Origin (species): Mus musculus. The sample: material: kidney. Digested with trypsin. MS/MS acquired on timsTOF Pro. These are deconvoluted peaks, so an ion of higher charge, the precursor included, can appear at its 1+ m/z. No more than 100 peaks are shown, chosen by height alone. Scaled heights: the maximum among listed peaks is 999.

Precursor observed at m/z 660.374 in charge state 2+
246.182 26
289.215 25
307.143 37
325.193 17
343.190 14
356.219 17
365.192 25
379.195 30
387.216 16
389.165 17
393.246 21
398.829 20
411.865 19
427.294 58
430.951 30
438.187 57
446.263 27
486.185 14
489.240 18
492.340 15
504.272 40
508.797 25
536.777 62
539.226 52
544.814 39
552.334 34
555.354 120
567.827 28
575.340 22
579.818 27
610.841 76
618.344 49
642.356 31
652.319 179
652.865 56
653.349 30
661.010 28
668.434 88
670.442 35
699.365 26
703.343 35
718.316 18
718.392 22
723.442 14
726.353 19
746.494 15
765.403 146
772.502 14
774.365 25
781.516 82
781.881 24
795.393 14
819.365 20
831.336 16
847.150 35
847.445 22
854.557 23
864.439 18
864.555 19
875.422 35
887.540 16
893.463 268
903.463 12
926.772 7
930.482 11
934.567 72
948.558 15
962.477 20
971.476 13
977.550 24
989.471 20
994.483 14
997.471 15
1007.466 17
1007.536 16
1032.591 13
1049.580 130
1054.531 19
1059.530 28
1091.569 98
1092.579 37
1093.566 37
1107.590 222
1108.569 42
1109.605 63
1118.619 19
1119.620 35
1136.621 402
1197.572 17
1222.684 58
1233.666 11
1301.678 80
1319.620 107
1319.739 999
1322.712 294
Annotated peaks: 307.143 y2 +C(cam)K, 438.187 y3 +M, 539.226 y4 +T, 652.319 y5 +L, 765.403 y6 +I, 893.463 y7 +Q, 1107.590 y8 +K(hib), 610.841 y9 2+ +L, 427.294 b3 +VLK(hib), 555.354 b4 +Q, 668.434 b5 +I, 781.516 b6 +L, 864.555 b7-H2O, 1319.739 precursor
Suggested sequence: VLK(hib)QILTMC(cam)K
Confidence: 90%
Other possibilities: none close
PTMs: hydroxyisobutyrylation on K3 and carbamidomethylation on C9; Chemical formula: C58H106N14O16S2; Monoisotopic mass: 1318.7353 Da; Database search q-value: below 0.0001; From protein: Ankycorbin (Rai14, Q9EP71); Observed mass: 1318.733 Da; Stretches of unproven order: C9-K10